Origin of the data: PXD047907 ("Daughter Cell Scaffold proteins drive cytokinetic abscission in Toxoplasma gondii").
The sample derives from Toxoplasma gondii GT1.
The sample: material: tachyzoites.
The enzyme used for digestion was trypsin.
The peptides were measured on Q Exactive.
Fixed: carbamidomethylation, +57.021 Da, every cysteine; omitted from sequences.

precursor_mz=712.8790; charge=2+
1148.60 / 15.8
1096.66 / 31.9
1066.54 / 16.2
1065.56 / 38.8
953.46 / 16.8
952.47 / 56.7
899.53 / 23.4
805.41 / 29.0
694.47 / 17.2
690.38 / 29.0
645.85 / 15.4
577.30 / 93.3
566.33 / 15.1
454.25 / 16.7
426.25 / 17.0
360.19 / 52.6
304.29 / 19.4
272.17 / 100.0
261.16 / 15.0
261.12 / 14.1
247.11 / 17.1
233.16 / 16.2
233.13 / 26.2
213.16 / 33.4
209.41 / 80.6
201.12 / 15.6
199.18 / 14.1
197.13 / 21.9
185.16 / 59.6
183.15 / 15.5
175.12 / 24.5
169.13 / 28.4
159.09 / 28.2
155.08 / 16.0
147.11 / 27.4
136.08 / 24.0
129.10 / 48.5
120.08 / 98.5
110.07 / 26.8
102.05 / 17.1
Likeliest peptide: IVM[+15.9949]LFDLPGFEK - 99%
Chemical formula: C68H105N13O18S | Theoretical neutral mass: 1423.7421 Da | Bond coverage: 7 of 11 | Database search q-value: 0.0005 | Protein: Heat shock protein HSP21 (TGGT1_312600, S7UTP6) | Residues: 96-107 | Species: Toxoplasma gondii | Neutral mass: 1423.743 Da
Peak identities: 102.05 is immonium E, 120.08 is immonium F, 129.10 is y1-H2O, 147.11 is y1, 155.08 is internal-PG, 185.16 is a2, 213.16 is b2, 233.13 is internal-M[+15.9949]L-CO, 233.16 is internal-LF-CO, 247.11 is internal-VM[+15.9949], 261.12 is internal-M[+15.9949]L, 261.16 is internal-LF, 360.19 is b3, 577.30 is y5, 690.38 is y6, 805.41 is y7, 952.47 is y8, 1065.56 is y9, 1148.60 is y10-CH4SO